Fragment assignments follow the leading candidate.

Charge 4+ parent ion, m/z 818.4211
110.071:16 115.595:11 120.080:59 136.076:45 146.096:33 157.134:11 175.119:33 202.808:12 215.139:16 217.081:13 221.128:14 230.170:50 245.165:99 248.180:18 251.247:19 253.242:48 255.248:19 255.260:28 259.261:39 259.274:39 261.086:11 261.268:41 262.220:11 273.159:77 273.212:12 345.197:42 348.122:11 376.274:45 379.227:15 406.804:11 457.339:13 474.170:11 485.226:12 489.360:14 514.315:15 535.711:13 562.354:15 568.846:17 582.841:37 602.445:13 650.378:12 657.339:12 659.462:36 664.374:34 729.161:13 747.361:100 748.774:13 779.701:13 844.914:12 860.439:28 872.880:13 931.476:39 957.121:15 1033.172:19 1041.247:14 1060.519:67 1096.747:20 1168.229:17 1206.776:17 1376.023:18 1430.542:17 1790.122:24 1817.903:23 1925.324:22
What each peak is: 175.119: y1; 747.361: y6; 860.439: y7; 931.476: y8; 1060.519: y9; 345.197: b1; 514.315: b5++; 582.841: b6++; 664.374: b7++; 348.122: TMD internal; 110.071: Imm-H; 120.080: Imm-F; 136.076: Imm-Y; 230.170: cleaved tag
Possible identities:
1. (+229.16)-N(+0.98)VK(+229.16)PEHYLYTMDFLEAISEELNR 0.90
PTMs: a TMT 6/10/11-plex tag on the N-terminus, deamidation on N1 and a TMT 6/10/11-plex tag on K3
Error: -4.0 ppm
Intensity explained: 35%
Cleavages seen: 9 of 22
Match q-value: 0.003
Measured neutral mass: 3269.655 Da

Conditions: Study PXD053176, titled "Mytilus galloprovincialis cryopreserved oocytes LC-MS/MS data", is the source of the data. The biological source of the sample is Mytilus galloprovincialis. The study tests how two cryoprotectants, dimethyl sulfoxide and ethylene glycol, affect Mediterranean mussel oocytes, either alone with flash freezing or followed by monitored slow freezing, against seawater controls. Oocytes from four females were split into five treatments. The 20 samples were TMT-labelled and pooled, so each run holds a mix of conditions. The protein sample was treated with trypsin for digestion. The spectra were recorded on LTQ Orbitrap Elite.